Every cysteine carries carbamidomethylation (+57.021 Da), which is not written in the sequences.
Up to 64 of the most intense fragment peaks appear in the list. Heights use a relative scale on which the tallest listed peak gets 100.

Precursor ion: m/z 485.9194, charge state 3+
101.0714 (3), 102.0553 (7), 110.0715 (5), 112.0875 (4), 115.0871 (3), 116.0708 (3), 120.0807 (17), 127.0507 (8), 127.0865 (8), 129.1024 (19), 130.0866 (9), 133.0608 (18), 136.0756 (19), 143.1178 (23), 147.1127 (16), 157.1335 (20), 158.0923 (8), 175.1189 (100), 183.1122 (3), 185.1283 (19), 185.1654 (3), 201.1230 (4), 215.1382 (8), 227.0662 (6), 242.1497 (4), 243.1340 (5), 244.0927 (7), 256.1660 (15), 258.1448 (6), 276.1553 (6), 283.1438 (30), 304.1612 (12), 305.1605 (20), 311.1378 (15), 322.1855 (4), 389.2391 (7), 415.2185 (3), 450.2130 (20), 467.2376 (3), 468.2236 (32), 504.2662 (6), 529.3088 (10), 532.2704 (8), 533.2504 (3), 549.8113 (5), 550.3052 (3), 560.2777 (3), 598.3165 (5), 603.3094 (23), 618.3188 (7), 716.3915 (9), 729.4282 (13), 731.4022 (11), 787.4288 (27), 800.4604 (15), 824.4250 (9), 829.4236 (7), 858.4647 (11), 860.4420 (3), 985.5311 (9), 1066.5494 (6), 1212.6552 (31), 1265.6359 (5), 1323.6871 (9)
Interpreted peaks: y1 +K 147.1127; y2 +E 276.1553; y3 +L 389.2391; y4 +D 504.2662; y7 +PDI 829.4236; y7(2+) 415.2185; y8 +R 985.5311; y9(2+) +L 549.8113; y10 +N 1212.6552; b2 +DQ 244.0927; y1-18 129.1024; y1-17 130.0866; y2-18 258.1448; y10-17(2+) 598.3165; y11-17 1323.6871; b2-17 227.0662; b5-18(2+) 305.1605; imm Q 101.0714; imm E 102.0553; imm R-17 112.0875
Peptide candidates:
1. DQNLRPDIDLEK [0.99]
Modifications: none
Formula: C61H102N18O23
Calculated monoisotopic mass: 1454.7365 Da
Mass error: -0.1 ppm
Explained intensity: 24%
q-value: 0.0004
Observed mass: 1454.736 Da
Order not shown by the fragments: D1-Q2, P6-I8

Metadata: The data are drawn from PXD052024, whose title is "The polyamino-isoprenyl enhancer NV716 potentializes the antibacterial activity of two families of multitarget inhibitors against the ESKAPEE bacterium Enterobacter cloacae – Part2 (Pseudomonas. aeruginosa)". The sample was sourced from Pseudomonas aeruginosa BWHPSA046. Digestion protease: trypsin. Acquired on Q Exactive Plus. Where isotope peaks gave a fragment's charge, it was converted to its singly charged m/z.